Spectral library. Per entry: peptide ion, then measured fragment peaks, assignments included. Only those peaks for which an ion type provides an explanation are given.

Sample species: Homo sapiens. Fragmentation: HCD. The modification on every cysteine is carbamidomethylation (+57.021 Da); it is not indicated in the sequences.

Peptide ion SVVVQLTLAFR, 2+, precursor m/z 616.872
101.071 4 imm. Q
120.081 4 imm. F
159.113 84 a2
171.149 18 int. VV-28
175.119 18 y1
187.107 88 b2
199.143 11 int. VV
215.140 4 int. LT
228.135 13 int. VQ
268.163 5 b3-18
286.176 48 b3
305.159 8 y2-17
322.188 9 y2
385.246 3 b4
393.224 16 y3
415.749 8 y7-18^2
506.309 12 y4
607.356 49 y5
720.440 71 y6
830.493 13 y7-18
831.470 15 y7-17
848.498 100 y7
930.547 3 y8-17
947.566 83 y8
1046.632 47 y9
Probability correct: 99%